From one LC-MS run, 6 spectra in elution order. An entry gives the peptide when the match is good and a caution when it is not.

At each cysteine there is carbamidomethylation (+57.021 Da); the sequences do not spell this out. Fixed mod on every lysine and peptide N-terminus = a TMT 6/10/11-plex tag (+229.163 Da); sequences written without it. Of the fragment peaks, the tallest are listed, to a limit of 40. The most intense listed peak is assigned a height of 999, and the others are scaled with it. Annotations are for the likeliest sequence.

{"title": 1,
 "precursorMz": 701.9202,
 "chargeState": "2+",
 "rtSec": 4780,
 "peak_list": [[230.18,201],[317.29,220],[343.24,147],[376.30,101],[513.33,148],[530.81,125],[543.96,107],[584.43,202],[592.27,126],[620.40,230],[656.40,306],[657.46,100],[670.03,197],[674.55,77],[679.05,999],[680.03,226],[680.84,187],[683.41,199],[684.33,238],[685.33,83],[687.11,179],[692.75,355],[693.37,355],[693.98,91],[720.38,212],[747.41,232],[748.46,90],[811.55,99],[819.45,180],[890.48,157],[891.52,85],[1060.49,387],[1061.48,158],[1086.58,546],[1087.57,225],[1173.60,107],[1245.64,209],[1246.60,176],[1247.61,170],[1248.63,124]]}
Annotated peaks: 376.30 = y1 +K; 592.27 = y3 +S[Formyl]T; 720.38 = y4 +Q; 819.45 = y5 +V; 890.48 = y6 +A; 1086.58 = y8 +PV; 543.96 = y8^2+; 317.29 = b1 +S; 513.33 = b3 +PV; 584.43 = b4 +A; 683.41 = b5 +V; 811.55 = b6 +Q; 693.37 = parent-18^2+; 891.52 = y6 isotope; 1087.57 = y8 isotope
Candidate peptides: {"SPVAVQS[Formyl]TK": "55%", "SPVAVQST[Formyl]K": "35%"}
Protein: Delta(3,5)-Delta(2,4)-dienoyl-CoA isomerase, mitochondrial (ECH1, Q13011)

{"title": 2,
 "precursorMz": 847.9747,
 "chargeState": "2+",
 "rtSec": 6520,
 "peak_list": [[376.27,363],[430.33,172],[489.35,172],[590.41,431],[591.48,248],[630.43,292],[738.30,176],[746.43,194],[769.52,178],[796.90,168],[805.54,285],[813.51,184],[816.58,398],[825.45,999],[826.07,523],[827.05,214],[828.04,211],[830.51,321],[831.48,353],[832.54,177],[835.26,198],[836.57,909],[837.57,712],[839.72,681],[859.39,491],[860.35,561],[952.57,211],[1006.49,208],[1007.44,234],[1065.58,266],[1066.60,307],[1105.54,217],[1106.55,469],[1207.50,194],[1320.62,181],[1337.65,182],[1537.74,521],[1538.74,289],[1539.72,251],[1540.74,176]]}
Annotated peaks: 376.27 = y1 +K; 489.35 = y2 +L; 590.41 = y3 +T; 836.57 = y5 +FV; 1065.58 = y7 +ND; 430.33 = b2 +T[Formyl]A; 630.43 = b4 +AE; 859.39 = b6 +ND; 1006.49 = b7 +F; 1105.54 = b8 +V
Candidate peptides: {"T[Formyl]AAENDFVTLK": "85%"}
Calculated mass: 1693.9292 Da
Protein: Keratin, type II cytoskeletal 2 epidermal (KRT2, P35908)

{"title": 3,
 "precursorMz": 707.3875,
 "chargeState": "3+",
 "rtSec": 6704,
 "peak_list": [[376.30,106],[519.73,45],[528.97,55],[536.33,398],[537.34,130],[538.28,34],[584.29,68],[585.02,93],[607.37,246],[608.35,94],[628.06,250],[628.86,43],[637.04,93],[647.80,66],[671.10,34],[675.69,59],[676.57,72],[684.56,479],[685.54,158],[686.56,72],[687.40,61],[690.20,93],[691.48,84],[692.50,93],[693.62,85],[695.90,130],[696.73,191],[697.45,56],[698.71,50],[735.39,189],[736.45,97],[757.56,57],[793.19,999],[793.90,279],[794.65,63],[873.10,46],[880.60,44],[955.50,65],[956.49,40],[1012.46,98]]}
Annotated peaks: 376.30 = y1 +K; 536.33 = y2 +C; 607.37 = y3 +A; 735.39 = y4 +Q; 690.20 = y10^2+; 955.50 = b7; 528.97 = b8^2+ +T; 637.04 = b10^2+ +ES; 757.56 = b12^2+ +LQ; 793.19 = b13^2+ +A; 873.10 = b14^2+ +C; 584.29 = b9-18^2+; 628.06 = b10-18^2+; 684.56 = b11-18^2+ or b4; 537.34 = y2 isotope; 608.35 = y3 isotope; 736.45 = y4 isotope; 956.49 = b7 isotope
Candidate peptides: {"VNQIGS[Formyl]VTESLQACK": "85%"}
Calculated mass: 2119.1349 Da

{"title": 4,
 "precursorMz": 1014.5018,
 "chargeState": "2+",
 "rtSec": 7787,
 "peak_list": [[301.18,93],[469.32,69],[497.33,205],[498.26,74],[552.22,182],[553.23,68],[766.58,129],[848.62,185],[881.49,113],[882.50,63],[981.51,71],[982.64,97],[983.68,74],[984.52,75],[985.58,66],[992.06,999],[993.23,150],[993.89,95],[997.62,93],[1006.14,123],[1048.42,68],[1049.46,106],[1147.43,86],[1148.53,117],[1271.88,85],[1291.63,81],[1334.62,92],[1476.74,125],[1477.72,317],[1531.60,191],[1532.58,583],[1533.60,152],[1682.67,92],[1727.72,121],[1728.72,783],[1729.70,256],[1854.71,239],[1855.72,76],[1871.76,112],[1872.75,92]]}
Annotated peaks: 552.22 = y4; 1048.42 = y8; 1147.43 = y9 +V; 1531.60 = y13; 766.58 = y13^2+; 1727.72 = y15 +PV; 301.18 = b1 +A; 497.33 = b3 +PV; 881.49 = b7; 1476.74 = b12; 469.32 = a3; 498.26 = b3 isotope; 553.23 = y4 isotope; 882.50 = b7 isotope
Candidate peptides: {"APVPTGEVYFADS[Formyl]FDR": "35%"}

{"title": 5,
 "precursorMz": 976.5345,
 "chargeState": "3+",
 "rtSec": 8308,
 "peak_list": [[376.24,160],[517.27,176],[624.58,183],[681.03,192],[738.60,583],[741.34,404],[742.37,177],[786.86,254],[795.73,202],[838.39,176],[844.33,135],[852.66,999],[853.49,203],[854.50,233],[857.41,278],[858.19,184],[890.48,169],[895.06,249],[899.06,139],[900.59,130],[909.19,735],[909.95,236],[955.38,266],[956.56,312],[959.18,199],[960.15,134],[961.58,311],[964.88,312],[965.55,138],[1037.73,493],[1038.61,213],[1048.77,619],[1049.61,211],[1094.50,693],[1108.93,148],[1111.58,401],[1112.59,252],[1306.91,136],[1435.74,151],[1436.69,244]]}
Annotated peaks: 376.24 = y1 +K; 741.34 = y4 +S[Formyl]SY; 854.50 = y5 +I; 1111.58 = y7 +EQ; 624.58 = b7^2+; 681.03 = b8^2+ +I; 738.60 = b9^2+ +D; 795.73 = b10^2+ +N; 852.66 = b11^2+ +N; 909.19 = b12^2+ +I; 1037.73 = b14^2+ +EQ; 1094.50 = b15^2+ +I; 965.55 = y6-17; 1435.74 = y10-17; 742.37 = y4 isotope; 1112.59 = y7 isotope
Candidate peptides: {"SKELTTEIDNNIEQIS[Formyl]SYK": "45%", "SKELTTEIDNNIEQISS[Formyl]YK": "45%"}
Protein: Keratin, type I cytoskeletal 10 (KRT10, P13645)

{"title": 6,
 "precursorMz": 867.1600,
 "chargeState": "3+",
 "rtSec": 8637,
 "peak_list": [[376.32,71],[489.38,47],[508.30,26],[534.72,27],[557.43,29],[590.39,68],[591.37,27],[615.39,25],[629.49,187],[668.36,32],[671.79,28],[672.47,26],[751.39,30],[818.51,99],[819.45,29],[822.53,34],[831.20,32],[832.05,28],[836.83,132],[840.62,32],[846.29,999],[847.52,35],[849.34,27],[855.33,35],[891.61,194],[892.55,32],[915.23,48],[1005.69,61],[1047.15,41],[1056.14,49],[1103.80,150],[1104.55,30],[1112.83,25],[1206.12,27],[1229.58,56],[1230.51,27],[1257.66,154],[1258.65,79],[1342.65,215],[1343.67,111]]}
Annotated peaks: 376.32 = y1 +K; 489.38 = y2 +L; 590.39 = y3 +T; 818.51 = y5 +DI; 1257.66 = y9; 629.49 = y9^2+; 557.43 = b3 +TIL; 672.47 = b4 +S[Formyl]; 1229.58 = b9; 615.39 = b9^2+; 1342.65 = b10 +I; 671.79 = b10^2+; 891.61 = b14^2+; 1005.69 = b16^2+ +DI; 1056.14 = b17^2+ +T; 1112.83 = b18^2+ +L; 1047.15 = b17-18^2+; 1103.80 = b18-18^2+; 591.37 = y3 isotope; 819.45 = y5 isotope; 1230.51 = b9 isotope; 1258.65 = y9 isotope; 1343.67 = b10 isotope
Candidate peptides: {"TILS[Formyl]NQTVDIPENVDITLK": "30%"}

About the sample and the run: Organism of origin: Homo sapiens. Conditions of this sample: strain: OCI-AML3; material: cells. Protease used: trypsin. Ions fragmented via CID. The fragment scans are low resolution (about ±0.5 m/z).